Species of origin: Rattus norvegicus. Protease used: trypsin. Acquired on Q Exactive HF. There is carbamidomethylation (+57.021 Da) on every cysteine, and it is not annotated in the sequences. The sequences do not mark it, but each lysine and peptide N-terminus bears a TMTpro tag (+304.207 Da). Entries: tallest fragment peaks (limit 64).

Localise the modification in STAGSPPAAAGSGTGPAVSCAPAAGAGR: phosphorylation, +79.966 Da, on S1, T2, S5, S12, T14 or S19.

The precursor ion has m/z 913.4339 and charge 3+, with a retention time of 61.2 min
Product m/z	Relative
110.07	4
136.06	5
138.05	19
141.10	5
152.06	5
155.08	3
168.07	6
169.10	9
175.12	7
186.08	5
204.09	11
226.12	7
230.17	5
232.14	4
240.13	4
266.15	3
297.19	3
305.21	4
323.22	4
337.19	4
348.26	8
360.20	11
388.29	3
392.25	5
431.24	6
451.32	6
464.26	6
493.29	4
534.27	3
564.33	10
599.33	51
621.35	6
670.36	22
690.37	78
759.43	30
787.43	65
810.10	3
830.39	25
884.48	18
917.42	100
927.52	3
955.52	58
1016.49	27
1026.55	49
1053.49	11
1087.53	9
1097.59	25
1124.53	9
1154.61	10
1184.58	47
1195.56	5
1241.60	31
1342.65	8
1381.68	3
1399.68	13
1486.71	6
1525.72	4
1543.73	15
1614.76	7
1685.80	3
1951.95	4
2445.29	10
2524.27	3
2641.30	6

The signal assigned to b2+ at 493.29, b3+ at 564.33 and b4+ at 621.35 is compatible with S5 and not with T2. A modification at S5 accounts for b1+ at 392.25, b3+ at 564.33 and b4+ at 621.35, whereas one at S1 does not. S5, not S12, is consistent with b8+ at 1053.49, b9+ at 1124.53 and y18+ at 1543.73. STAGS(+79.97)PPAAAGSGTGPAVSCAPAAGAGR, with S5 as the site.

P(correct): 0.99
Assigned peaks:
917.42,y10+
690.37,b5-H3PO4+
787.43,b6-H3PO4+
955.52,b8-H3PO4+
599.33,y7+
1026.55,b9-H3PO4+
1184.58,y13+
1241.60,y14+
1016.49,y11+
830.39,y9+
1097.59,b10-H3PO4+
670.36,y8+
884.48,b7-H3PO4+
1543.73,y18+
1399.68,y16+
360.20,y4+
1053.49,b8+
564.33,b3+
1154.61,b11-H3PO4+
169.10,internal-PA
1124.53,b9+
1087.53,y12+
1342.65,y15+
1614.76,y19+
226.12,internal-GPA
175.12,y1+
1486.71,y17+
621.35,b4+
431.24,y5+
141.10,internal-PA-CO
392.25,b1+
1195.56,b10+
305.21,cleaved tag
1525.72,y18-H2O+
232.14,y2+
240.13,internal-PAA
337.19,internal-PPAA
493.29,b2+
266.15,internal-PPA
155.08,internal-GP
1685.80,y20+